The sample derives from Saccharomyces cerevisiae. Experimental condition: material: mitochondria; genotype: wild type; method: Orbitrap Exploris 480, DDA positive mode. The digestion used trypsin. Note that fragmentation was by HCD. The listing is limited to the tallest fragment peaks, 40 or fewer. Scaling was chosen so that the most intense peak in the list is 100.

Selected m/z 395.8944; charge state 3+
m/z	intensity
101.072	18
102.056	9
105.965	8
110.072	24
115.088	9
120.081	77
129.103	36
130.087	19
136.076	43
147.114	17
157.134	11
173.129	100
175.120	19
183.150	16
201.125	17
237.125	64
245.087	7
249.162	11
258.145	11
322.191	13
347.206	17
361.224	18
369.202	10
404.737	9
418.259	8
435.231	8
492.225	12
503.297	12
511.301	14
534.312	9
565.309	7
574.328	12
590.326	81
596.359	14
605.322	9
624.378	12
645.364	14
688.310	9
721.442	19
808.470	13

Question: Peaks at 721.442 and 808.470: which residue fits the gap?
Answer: With a residue mass of 87.032, serine (S) matches the gap of 87.028.

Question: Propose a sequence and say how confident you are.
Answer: TYISPIHVQK (confidence 0.99)

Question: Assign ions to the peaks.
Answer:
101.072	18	imm. Q
102.056	9	?
105.965	8	?
110.072	24	imm. H
115.088	9	?
120.081	77	?
129.103	36	y1-H2O
130.087	19	y1-NH3
136.076	43	imm. Y
147.114	17	y1
157.134	11	?
173.129	100	?
175.120	19	?
183.150	16	?
201.125	17	?
237.125	64	a2
245.087	7	?
249.162	11	?
258.145	11	y2-NH3
322.191	13	?
347.206	17	?
361.224	18	y6 2+
369.202	10	?
404.737	9	y7 2+
418.259	8	?
435.231	8	?
492.225	12	?
503.297	12	?
511.301	14	y4
534.312	9	?
565.309	7	?
574.328	12	?
590.326	81	?
596.359	14	?
605.322	9	?
624.378	12	y5
645.364	14	?
688.310	9	?
721.442	19	y6
808.470	13	y7

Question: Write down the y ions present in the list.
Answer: y1, y4, y5, y6 and y7.

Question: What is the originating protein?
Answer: Small ribosomal subunit protein mS27 (MRP13, P12686), residues 135 to 144.

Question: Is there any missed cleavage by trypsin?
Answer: The peptide contains none.